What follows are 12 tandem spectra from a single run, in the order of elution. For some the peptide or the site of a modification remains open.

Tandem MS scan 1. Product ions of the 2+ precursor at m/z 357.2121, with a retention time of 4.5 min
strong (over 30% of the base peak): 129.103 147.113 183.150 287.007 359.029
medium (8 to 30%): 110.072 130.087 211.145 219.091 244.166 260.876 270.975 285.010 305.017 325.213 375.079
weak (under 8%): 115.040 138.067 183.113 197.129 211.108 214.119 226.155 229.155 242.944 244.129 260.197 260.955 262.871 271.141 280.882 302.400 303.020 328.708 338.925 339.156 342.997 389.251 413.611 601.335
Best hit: unassigned

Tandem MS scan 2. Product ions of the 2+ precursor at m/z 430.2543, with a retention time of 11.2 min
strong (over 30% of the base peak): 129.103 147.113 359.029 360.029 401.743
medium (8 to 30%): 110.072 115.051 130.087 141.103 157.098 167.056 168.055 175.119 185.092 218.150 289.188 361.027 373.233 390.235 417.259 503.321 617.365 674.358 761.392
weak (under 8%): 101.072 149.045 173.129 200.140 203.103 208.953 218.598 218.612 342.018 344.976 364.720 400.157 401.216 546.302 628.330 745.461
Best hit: K[GG]NLTAAK
Chance of being right: 98%
Alternative assignments: -
Fragment annotation:
| m/z | ion |
|---|---|
| 147.113 | y1 +K |
| 218.150 | y2 +A |
| 289.188 | y3 +A |
| 390.235 | y4 +T |
| 503.321 | y5 +L |
| 617.365 | y6 +N |
| 129.103 | y1-H2O |
| 130.087 | y1-NH3 |
| 200.140 | y2-H2O |

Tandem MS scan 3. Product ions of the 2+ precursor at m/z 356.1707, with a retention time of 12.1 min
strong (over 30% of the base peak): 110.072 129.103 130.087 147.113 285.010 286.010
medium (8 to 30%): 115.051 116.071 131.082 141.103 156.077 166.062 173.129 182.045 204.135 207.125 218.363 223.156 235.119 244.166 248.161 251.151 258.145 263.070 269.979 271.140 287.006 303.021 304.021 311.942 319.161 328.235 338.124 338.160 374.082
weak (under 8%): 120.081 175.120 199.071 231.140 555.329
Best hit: no confident match

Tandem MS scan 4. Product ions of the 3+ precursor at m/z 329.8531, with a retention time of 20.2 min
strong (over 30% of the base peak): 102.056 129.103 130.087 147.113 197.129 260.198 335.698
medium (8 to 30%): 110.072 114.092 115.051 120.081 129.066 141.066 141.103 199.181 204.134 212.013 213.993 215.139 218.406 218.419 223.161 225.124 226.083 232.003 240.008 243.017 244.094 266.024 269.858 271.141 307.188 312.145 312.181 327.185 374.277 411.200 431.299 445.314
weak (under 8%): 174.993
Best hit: not identified

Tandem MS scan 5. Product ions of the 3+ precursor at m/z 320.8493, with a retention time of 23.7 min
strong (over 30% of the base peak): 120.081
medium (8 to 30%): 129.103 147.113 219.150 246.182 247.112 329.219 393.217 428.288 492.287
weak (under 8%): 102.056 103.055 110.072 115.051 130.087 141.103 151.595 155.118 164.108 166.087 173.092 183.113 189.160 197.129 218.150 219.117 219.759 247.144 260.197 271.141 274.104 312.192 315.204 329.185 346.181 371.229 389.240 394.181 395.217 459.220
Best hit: no reliable match

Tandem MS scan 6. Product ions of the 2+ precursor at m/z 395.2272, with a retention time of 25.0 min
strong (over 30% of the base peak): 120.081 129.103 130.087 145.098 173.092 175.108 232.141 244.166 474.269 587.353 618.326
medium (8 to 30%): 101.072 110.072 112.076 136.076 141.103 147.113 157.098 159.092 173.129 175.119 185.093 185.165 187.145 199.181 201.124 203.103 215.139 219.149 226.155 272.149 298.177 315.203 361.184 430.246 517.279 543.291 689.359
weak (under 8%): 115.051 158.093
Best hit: TTIIEGR
Chance of being right: 90%
Alternative assignments: -
Fragment annotation:
| m/z | ion |
|---|---|
| 175.119 | y1 +R |
| 232.141 | y2 +G |
| 361.184 | y3 +E |
| 474.269 | y4 +I |
| 587.353 | y5 +I |
| 203.103 | b2 +TT |
| 158.093 | y1-NH3 |
| 185.093 | b2-H2O |
| 298.177 | b3-H2O |
| 175.108 | a2 |

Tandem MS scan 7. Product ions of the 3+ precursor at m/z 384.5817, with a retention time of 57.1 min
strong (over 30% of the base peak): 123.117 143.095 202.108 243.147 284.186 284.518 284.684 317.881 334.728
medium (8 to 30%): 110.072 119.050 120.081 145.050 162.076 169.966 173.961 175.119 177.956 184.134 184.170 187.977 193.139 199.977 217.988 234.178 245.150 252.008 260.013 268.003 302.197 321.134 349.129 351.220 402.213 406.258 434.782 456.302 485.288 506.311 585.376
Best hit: none found

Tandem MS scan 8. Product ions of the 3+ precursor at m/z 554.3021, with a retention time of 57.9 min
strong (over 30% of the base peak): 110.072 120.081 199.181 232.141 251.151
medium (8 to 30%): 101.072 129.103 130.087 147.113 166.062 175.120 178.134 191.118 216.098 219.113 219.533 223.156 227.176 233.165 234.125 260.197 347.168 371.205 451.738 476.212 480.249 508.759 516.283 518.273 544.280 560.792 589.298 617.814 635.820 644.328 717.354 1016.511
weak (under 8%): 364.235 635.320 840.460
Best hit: unidentified

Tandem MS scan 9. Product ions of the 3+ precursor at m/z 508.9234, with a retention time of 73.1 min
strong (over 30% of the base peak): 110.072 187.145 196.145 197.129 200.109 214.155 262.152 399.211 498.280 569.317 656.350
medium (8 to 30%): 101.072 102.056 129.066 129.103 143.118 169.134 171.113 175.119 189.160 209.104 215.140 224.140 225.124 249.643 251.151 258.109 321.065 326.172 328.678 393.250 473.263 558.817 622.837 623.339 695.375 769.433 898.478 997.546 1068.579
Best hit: no confident match
Some peaks fit a peptide that may have been co-isolated: QLTLEQLHAVEISAVHSR, 4+, precursor 508.53. Ions: y1 175.119, y2 262.152, y3 399.211, y4 498.280, y5 569.317, y6 656.350, y7 769.433, y8 898.478, y9 997.546, y10 1068.579

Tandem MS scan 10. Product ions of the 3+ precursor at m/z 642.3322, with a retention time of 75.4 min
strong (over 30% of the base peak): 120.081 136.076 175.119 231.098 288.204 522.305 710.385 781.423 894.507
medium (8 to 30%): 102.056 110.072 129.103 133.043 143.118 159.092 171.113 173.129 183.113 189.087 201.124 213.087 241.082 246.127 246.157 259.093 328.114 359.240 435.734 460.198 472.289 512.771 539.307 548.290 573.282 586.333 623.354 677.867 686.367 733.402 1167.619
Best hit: EESLGK[GG]C[Carbamidomethyl]LLASTYLAR
Chance of being right: 99%
Alternative assignments: -
Fragment annotation:
| m/z | ion |
|---|---|
| 175.119 | y1 +R |
| 246.157 | y2 +A |
| 359.240 | y3 +L |
| 522.305 | y4 +Y |
| 623.354 | y5 +T |
| 710.385 | y6 +S |
| 781.423 | y7 +A |
| 894.507 | y8 +L |
| 1167.619 | y10 +C[Carbamidomethyl]L |
| 259.093 | b2 +EE |
| 241.082 | b2-H2O |
| 328.114 | b3-H2O |
| 102.056 | a1 |
| 231.098 | a2 |
| 143.118 | internal LG-CO |
| 171.113 | internal LG |
| 173.129 | internal SL-CO |
| 183.113 | internal SL-H2O |
| 189.087 | internal ST |
| 201.124 | internal SL |
| 460.198 | internal GK[GG]C[Carbamidomethyl] |
| 573.282 | internal LGK[GG]C[Carbamidomethyl] |
| 133.043 | Imm-C(cam) |
| 136.076 | Imm-Y |

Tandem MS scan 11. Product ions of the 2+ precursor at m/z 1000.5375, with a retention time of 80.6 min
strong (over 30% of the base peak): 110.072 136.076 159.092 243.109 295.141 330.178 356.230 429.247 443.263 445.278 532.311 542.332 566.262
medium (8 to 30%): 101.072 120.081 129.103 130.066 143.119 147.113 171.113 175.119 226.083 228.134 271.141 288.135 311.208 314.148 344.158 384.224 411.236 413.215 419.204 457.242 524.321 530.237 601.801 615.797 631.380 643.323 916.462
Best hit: WTNQLNSLNQAVVSK[GG]LA
Chance of being right: 80%
Alternative assignments: something else 20%
Fragment annotation:
| m/z | ion |
|---|---|
| 445.278 | y3 +K[GG]LA |
| 532.311 | y4 +S |
| 631.380 | y5 +V |
| 288.135 | b2 +WT |
| 530.237 | b4 +NQ |
| 643.323 | b5 +L |
| 101.072 | Imm-Q |
| 159.092 | Imm-W |

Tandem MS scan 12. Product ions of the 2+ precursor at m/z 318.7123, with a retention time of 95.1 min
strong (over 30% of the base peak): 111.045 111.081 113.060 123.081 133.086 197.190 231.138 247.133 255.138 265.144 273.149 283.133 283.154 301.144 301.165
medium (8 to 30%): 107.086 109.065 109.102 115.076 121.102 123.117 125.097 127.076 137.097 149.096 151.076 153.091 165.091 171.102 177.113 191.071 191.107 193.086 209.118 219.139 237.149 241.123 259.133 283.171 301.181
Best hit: unknown

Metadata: This one is from Homo sapiens. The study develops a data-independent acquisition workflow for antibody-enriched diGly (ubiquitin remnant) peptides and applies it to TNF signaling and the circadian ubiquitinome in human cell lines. Cleaved with trypsin. Fragmentation: HCD; instrument: Q Exactive.